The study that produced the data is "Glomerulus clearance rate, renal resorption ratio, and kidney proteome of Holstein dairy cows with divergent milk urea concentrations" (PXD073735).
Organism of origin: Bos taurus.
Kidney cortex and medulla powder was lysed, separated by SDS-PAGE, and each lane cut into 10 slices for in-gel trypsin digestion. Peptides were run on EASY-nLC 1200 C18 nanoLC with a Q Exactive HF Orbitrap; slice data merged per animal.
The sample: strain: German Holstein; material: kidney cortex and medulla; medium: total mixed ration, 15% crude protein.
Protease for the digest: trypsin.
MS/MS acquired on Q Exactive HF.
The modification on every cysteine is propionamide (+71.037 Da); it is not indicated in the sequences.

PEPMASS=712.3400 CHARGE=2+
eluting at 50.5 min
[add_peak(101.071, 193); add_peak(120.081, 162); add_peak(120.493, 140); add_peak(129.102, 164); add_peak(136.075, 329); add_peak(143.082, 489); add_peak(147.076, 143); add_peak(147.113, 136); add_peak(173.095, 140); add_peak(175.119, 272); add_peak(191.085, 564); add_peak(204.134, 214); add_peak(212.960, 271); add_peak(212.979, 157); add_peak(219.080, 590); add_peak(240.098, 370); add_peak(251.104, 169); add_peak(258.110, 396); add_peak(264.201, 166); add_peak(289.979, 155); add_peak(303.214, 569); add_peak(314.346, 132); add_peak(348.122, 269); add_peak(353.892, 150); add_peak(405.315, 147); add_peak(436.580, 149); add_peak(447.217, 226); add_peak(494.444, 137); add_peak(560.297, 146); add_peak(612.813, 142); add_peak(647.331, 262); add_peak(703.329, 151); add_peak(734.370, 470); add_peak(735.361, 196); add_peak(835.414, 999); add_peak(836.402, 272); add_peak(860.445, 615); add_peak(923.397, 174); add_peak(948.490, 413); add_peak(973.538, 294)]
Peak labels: {"immonium Q": 101.07, "y1-H2O": 129.10, "y1": 147.11, "a2": 191.09, "y2": 204.13, "b2": 219.08, "b3": 348.12, "y4": 447.22, "y5": 560.30, "y6": 647.33, "p-H2O(2+)": 703.33, "y7": 734.37, "y8": 835.41, "y9": 948.49}
Assignment: SMEQLTSSLNEGK
Conf.: 99%
Modifications: none
Elemental formula: C57H98N16O24S
Calculated mass: 1422.6661 Da
Explained intensity: 43%
Bonds covered: 10 of 12
Protein match: Elongation factor-like GTPase 1 (EFL1, A0AAA9TE99)
Protein's organism: Bos taurus
Precursor neutral mass: 1422.665 Da